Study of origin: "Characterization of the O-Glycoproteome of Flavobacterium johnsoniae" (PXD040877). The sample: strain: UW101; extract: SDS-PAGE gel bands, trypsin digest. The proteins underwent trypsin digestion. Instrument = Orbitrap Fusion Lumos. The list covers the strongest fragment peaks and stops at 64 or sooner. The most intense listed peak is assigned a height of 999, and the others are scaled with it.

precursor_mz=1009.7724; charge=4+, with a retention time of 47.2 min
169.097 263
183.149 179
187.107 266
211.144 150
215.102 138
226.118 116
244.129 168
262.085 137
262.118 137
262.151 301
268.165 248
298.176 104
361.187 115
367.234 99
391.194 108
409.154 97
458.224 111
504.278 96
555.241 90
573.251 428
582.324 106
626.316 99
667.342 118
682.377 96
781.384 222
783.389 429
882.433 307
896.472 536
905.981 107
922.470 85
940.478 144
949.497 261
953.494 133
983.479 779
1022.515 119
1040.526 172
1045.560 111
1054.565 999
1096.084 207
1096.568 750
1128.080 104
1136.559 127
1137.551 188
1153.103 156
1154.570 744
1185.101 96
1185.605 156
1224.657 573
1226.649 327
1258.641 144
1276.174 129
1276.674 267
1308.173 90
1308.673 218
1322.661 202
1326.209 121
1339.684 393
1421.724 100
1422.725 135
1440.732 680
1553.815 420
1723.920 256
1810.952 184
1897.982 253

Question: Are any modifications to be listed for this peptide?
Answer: Yes, oxidation on M18.

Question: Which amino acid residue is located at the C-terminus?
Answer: Arginine [R].

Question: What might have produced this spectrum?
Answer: DVDKDPLLGSNPAVVFNM[Oxidation]PLSSGLLTDKLTTNYLESR
Estimated confidence: 99%

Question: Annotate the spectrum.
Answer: 169.097 is internal-PA; 183.149 is internal-PL-CO; 187.107 is a2; 211.144 is internal-PL; 215.102 is b2; 244.129 is y4-NH3++; 262.085 is internal-NM[Oxidation]; 262.118 is internal-FN; 262.151 is y2; 268.165 is internal-PAV; 298.176 is internal-PLS; 361.187 is internal-VFN; 367.234 is internal-PAVV; 391.194 is y3; 409.154 is internal-FNM[Oxidation]; 458.224 is b4; 504.278 is y4; 555.241 is b5-H2O; 573.251 is b5; 582.324 is internal-PLLGSN; 626.316 is b12++; 667.342 is y5; 781.384 is y6; 783.389 is b7; 882.433 is y7; 896.472 is b8; 905.981 is y16++; 949.497 is y17++; 953.494 is b9; 983.479 is y8; 1022.515 is b10-H2O; 1040.526 is b10; 1045.560 is y19-H2O++; 1054.565 is y19++; 1096.084 is y20-CH4SO++; 1096.568 is y9; 1128.080 is y20++; 1136.559 is b11-H2O; 1137.551 is b11-NH3; 1153.103 is y21-CH4SO++; 1154.570 is b11; 1185.101 is y21++; 1185.605 is y21++ 13C; 1224.657 is y10; 1258.641 is y22++; 1276.174 is y23-CH4SO++; 1276.674 is y23-CH4SO++ 13C; 1308.173 is y23++; 1308.673 is y23++ 13C; 1322.661 is b13; 1339.684 is y11; 1421.724 is b14; 1422.725 is y12-H2O; 1440.732 is y12; 1553.815 is y13; 1723.920 is y15; 1810.952 is y16; 1897.982 is y17

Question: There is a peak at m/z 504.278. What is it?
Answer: The m/z 504.278 peak is y4, meaning the last 4 residues (LESR), charge 1+.

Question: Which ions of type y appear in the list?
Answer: y2, y3, y4, y5, y6, y7, y8, y9, y10, y11, y12, y13, y15, y16, y17, y19, y20, y21, y22 and y23.